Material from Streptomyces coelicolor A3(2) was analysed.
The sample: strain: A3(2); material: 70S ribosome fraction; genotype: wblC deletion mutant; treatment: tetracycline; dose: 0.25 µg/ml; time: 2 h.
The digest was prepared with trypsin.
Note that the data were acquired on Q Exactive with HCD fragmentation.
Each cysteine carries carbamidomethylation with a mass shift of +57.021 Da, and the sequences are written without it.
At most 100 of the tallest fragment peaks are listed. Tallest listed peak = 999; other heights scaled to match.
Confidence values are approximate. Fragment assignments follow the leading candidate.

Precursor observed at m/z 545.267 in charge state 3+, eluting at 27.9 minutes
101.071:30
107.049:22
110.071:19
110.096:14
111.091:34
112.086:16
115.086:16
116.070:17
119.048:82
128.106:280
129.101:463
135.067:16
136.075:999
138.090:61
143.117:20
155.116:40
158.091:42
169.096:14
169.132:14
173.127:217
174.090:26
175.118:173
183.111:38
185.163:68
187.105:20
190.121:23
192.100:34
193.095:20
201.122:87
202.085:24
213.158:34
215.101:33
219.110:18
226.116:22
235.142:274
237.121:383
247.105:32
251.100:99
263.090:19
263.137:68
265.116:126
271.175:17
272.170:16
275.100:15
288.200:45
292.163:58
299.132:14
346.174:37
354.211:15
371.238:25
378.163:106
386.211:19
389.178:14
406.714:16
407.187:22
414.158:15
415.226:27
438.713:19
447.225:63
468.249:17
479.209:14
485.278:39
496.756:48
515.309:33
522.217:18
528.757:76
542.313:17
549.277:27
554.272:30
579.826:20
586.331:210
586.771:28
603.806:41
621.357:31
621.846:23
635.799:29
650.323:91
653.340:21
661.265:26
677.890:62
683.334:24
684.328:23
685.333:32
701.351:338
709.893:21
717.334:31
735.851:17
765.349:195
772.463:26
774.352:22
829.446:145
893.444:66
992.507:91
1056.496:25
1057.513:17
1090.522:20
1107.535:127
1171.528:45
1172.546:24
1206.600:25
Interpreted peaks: y1 at 175.118, y2 at 288.200, y4 at 549.277, y5 at 650.323, y6 at 765.349, y7 at 893.444, y7++ at 447.225, y8 at 1056.496, y8++ at 528.757, y9 at 1171.528, y10++ at 635.799, y11++ at 717.334, b2 at 201.122, y1-NH3 at 158.091, y2-NH3 at 271.175, y3-CH4SO at 371.238, y4-CH4SO at 485.278, y6-CH4SO at 701.351, y7-CH4SO at 829.446, y7-CH4SO++ at 415.226, y7-NH3++ at 438.713, y8-CH4SO at 992.507, y8-CH4SO++ at 496.756, y9-CH4SO at 1107.535, y10-CH4SO at 1206.600, y10-CH4SO++ at 603.806, y11-CH4SO++ at 685.333, b2-H2O at 183.111, b3-H2O at 346.174, a2 at 173.127, YVD internal at 378.163, DYK internal at 407.187, TYVD internal at 479.209, DYKD internal at 522.217, immonium R-NH3 at 112.086, immonium Y at 136.075
Peptide call: VTYVDYKDTNM(+15.99)LR
Match probability: 99%
PTMs: oxidation on M11
Matched intensity: 51%
Bond coverage: 10 of 12
Protein's organism: Streptomyces coelicolor
Neutral mass: 1632.779 Da